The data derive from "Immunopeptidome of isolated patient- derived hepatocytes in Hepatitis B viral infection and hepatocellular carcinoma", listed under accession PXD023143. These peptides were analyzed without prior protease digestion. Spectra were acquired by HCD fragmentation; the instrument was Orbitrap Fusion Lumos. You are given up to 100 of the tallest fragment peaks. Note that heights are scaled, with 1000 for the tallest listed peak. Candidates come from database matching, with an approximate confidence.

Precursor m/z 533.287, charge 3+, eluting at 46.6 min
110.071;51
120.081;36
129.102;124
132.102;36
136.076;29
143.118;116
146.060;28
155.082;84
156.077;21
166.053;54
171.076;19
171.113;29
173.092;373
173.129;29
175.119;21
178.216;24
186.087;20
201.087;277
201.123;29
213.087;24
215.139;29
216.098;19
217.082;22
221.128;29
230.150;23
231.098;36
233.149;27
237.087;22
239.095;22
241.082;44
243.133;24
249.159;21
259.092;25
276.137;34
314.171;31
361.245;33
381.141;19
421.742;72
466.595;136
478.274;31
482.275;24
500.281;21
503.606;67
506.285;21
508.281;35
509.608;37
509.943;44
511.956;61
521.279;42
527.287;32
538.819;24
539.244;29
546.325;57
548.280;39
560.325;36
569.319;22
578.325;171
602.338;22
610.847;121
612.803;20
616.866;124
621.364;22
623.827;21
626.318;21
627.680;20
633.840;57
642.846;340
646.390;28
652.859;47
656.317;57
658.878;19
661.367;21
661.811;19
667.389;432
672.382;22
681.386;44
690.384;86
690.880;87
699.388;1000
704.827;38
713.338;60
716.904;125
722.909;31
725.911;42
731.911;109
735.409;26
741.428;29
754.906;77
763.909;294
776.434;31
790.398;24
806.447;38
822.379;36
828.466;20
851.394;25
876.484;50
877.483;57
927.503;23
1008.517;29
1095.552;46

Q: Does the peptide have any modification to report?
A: Yes, the following: oxidation on M13.

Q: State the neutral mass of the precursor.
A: Neutral mass = 3 × (m/z − 1.00728) = 1596.839 Da.

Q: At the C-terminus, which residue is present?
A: Methionine (M)

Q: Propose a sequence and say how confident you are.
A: AELEALERRVHKM[+15.9949] - 0.99

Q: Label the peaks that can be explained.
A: 166.053 = y1 +M[+15.9949]; 421.742 = y6++; 578.325 = y9++ +ALE; 642.846 = y10++ +E; 699.388 = y11++ +L; 466.595 = y11+++; 763.909 = y12++ +E; 509.608 = y12+++; 201.087 = b2 +AE; 314.171 = b3 +L; 652.859 = b11++; 716.904 = b12++ +K; 230.150 = y2-CH4SO; 276.137 = y2-H2O; 546.325 = y9-CH4SO++; 569.319 = y9-H2O++; 610.847 = y10-CH4SO++; 633.840 = y10-H2O++; 667.389 = y11-CH4SO++; 690.384 = y11-H2O++; 690.880 = y11-NH3++; 731.911 = y12-CH4SO++; 754.906 = y12-H2O++; 173.092 = a2; 511.956 = parent-CH4SO+++; 527.287 = parent-H2O+++; 215.139 = int(EL-CO); 243.133 = int(EL); 110.071 = immonium H; 509.943 = y12+++ isotope